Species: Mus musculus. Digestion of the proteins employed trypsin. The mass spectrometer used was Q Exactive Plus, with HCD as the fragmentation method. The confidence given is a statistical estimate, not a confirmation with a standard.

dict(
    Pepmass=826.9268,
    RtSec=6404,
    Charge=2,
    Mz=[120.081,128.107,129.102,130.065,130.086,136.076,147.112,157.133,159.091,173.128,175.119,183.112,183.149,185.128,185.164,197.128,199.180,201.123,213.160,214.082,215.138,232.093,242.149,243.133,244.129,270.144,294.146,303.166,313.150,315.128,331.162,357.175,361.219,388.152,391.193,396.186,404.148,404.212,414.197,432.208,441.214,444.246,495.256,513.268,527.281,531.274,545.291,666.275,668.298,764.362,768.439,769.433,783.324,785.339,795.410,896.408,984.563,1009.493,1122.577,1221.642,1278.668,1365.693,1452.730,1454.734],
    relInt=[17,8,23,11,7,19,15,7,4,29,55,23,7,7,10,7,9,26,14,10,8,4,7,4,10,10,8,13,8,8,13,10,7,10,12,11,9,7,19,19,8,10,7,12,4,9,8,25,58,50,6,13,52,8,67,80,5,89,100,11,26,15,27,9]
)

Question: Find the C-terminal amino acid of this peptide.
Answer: Arginine (R)

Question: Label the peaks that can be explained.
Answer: 136.076 imm Y; 173.128 a2; 175.119 y1; 183.112 b2-H2O; 185.164 internal VL-CO; 201.123 b2; 213.160 internal VL; 214.082 internal SSG-H2O; 232.093 internal SSG; 244.129 internal SGV; 270.144 b3-H2O; 331.162 internal SSGV; 357.175 b4-H2O; 391.193 y3; 404.212 a5; 414.197 b5-H2O; 432.208 b5; 513.268 b6-H2O; 531.274 b6; 668.298 y5; 783.324 y6; 896.408 y7; 1009.493 y8; 1122.577 y9; 1221.642 y10; 1278.668 y11; 1365.693 y12; 1452.730 y13

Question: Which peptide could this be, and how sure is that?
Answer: VTSSGVLLLDNYTDR [firm, 99%]